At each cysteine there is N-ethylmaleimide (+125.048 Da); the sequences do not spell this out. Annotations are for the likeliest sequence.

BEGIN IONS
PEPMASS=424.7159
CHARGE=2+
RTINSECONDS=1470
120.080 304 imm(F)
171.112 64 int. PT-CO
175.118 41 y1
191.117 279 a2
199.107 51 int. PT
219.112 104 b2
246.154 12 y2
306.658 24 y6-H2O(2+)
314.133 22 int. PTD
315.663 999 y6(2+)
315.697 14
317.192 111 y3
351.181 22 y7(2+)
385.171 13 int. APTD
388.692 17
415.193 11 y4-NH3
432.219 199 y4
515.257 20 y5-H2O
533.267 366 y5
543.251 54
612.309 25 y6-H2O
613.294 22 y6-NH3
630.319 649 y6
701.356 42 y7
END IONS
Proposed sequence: FAPTDAAR
Confidence: 0.99
PTMs: none | Chemical formula: C37H57N11O12 | Theoretical neutral mass: 847.4188 Da | Error: -1.8 ppm | Bond coverage: 7 of 7 | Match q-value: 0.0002 | Observed mass: 847.417 Da

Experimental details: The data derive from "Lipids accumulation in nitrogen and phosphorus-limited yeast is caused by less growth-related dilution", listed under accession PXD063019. Species listed for the study: Yarrowia lipolytica and Rhodotorula toruloides. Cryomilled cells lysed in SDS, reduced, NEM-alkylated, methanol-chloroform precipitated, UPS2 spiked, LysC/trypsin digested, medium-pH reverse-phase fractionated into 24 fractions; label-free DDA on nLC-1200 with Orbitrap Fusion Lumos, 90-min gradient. Sample details: strain: IFO0880; material: cells; method: label-free data-dependent acquisition, Orbitrap Fusion Lumos. The proteins had been digested by trypsin. Fragmentation technique: HCD.